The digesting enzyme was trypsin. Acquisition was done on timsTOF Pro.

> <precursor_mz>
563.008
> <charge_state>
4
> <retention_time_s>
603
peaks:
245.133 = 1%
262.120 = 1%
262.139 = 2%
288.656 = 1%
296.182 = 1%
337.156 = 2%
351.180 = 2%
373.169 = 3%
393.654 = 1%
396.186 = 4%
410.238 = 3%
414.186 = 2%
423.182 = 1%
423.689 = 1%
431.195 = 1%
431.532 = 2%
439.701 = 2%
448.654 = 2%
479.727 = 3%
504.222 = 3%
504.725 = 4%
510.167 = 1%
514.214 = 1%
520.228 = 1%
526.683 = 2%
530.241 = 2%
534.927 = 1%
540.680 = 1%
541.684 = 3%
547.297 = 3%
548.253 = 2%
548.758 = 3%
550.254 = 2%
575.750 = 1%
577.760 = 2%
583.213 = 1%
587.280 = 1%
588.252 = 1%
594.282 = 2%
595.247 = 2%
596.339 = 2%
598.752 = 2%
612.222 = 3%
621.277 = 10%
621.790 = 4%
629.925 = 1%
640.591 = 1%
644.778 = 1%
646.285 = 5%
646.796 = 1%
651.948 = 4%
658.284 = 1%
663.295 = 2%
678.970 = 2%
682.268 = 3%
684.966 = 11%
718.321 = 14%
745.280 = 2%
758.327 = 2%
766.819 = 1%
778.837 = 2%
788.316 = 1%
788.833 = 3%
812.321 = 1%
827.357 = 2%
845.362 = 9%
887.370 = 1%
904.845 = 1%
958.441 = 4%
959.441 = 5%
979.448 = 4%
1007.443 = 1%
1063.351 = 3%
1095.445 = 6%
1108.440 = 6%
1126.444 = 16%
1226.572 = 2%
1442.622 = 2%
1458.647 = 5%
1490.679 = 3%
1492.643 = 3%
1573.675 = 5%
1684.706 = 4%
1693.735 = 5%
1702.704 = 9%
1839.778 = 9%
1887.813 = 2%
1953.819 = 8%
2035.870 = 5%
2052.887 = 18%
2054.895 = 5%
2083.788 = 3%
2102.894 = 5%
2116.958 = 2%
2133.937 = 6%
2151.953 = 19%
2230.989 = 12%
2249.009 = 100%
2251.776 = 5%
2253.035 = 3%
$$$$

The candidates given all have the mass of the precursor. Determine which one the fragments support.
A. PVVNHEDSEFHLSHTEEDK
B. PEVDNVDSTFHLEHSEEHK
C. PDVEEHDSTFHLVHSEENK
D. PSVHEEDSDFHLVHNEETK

A, which is PVVNHEDSEFHLSHTEEDK. Compare the matched b and y ions: 30 for A, 5 for B, 2 for C and 4 for D.

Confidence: 0.99
Peak assignments: 262.139 -> y2; 520.228 -> y4; 621.277 -> y5; 758.327 -> y6; 845.362 -> y7; 423.182 -> y7²⁺; 958.441 -> y8; 479.727 -> y8²⁺; 548.253 -> y9²⁺; 621.790 -> y10²⁺; 1458.647 -> y12; 1573.675 -> y13; 1702.704 -> y14; 1839.778 -> y15; 1953.819 -> y16; 651.948 -> y16³⁺; 2052.887 -> y17; 684.966 -> y17³⁺; 2151.953 -> y18; 410.238 -> b4; 547.297 -> b5; 396.186 -> b7²⁺; 439.701 -> b8²⁺; 1007.443 -> b9; 504.222 -> b9²⁺; 577.760 -> b10²⁺; 646.285 -> b11²⁺; 431.195 -> b11³⁺; 663.295 -> b17³⁺; 2102.894 -> b18; 373.169 -> y3-H2O; 827.357 -> y7-H2O; 414.186 -> y7-H2O²⁺; 778.837 -> y13-NH3²⁺; 1684.706 -> y14-H2O; 2035.870 -> y17-NH3; 2133.937 -> y18-H2O; 979.448 -> a9; 2249.009 -> prec; 959.441 -> y8 iso1